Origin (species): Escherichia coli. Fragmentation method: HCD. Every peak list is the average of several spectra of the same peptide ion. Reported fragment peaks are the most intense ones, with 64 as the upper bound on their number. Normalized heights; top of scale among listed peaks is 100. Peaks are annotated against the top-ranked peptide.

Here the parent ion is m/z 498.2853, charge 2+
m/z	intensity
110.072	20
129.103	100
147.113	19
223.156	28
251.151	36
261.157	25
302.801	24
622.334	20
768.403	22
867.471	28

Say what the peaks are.
y1 +K at 147.113, y2 +N at 261.157, y6 at 768.403, y7 +V at 867.471, b5 at 622.334, y1-H2O at 129.103, internal-HL-CO at 223.156, internal-HL at 251.151, imm(H) at 110.072

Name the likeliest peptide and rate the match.
KVQEHLNK
Match confidence: high
Next best: none

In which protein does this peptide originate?
Potassium binding protein Kbp (kbp, P0ADE6), residues 30 to 37.